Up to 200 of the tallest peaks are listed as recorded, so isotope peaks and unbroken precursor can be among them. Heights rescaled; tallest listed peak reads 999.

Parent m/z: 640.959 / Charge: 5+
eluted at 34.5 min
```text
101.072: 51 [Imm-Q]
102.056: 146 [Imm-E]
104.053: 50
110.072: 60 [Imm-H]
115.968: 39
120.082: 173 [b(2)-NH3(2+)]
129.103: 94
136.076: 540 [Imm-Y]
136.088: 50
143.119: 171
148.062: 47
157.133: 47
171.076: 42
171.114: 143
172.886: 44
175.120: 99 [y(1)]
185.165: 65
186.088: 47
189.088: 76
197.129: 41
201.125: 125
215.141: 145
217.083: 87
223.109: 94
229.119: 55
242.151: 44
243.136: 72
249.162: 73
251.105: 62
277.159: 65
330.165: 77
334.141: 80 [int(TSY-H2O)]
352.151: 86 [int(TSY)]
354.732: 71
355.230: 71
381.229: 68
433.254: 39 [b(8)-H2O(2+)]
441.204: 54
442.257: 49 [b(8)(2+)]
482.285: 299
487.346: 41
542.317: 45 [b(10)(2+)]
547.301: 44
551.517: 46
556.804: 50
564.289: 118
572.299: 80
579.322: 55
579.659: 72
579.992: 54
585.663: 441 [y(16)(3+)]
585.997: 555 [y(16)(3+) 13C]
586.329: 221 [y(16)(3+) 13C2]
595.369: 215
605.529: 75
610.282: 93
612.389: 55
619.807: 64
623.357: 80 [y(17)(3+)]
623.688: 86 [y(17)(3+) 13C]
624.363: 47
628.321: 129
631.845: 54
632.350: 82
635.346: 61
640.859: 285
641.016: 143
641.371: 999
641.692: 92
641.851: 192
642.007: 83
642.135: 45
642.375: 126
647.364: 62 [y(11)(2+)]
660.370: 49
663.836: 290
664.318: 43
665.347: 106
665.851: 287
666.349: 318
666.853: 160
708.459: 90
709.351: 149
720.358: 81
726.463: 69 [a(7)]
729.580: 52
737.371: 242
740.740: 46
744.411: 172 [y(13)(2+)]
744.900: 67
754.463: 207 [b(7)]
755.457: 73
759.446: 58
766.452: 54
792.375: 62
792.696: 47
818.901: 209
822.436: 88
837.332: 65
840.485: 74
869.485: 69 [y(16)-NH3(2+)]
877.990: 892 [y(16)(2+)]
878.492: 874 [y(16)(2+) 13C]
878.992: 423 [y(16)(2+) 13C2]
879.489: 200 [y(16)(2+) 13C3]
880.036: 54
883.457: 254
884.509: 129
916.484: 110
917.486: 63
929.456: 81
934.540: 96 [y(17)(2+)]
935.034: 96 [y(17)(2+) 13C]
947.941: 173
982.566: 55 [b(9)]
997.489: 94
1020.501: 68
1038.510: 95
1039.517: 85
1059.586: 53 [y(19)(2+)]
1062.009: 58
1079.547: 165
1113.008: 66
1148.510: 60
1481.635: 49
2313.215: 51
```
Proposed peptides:
1. VRLTNGIEVTSYIPGIGHNLQEHSVVLVR (confidence 90%)
Matched intensity: 37% | Bonds covered: 9 of 28 | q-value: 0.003

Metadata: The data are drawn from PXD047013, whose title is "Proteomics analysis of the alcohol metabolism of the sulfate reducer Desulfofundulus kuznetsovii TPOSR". Origin (species): Desulfofundulus sp. TPOSR. Conditions of this sample: strain: TPOSR (DSM 110707); genome: GCF_011393055.1; material: cells; treatment: lactate (20 mM) as electron donor; time: mid-exponential phase. The proteins were cleaved with trypsin. Precursors were fragmented using HCD; instrument: Orbitrap Exploris 480.